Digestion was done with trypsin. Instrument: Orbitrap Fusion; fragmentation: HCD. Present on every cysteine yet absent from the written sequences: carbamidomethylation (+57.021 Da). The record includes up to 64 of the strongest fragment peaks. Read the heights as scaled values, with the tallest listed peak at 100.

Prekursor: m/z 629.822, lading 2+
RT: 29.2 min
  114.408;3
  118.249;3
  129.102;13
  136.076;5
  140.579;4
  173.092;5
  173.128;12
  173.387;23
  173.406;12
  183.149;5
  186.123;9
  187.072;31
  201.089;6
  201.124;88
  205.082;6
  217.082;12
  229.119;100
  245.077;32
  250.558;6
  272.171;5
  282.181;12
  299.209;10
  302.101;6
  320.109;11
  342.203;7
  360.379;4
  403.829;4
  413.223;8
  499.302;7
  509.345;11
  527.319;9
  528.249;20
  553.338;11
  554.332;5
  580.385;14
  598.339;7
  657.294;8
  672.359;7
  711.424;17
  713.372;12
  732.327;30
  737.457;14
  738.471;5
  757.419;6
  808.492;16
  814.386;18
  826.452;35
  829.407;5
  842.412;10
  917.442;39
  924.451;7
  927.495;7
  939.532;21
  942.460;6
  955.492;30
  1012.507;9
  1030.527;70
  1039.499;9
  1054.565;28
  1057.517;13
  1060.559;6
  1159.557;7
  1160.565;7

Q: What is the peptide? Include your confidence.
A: VELGKPIAMDEG
Reliability: confident, 99%
Also possible: none in contention

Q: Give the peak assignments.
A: 229.119: b2 | 201.124: a2 | 1030.527: y10 | 917.442: y9 | 245.077: int(DE) | 187.072: y2-H2O | 732.327: y7 | 1054.565: b10 | 939.532: b9 | 528.249: int(PIAMD) | 808.492: b8 | 737.457: b7 | 217.082: int(DE-CO) | 282.181: int(PIA) | 320.109: y3 | 842.412: y8-H2O | 299.209: int(LGK) | 1012.507: y10-H2O | 527.319: b5 | 186.123: int(GK) | 657.294: int(PIAMDE) | 413.223: int(PIAM) | 1160.565: y11 13C | 1159.557: y11 | 342.203: b3 | 205.082: y2 | 302.101: y3-H2O

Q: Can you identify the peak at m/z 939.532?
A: m/z 939.532: b9, the first 9 residues (VELGKPIAM), charge 1+.

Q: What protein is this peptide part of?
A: Elongation factor Tu (tuf, A0A0D8FWX0), residues 362 to 373.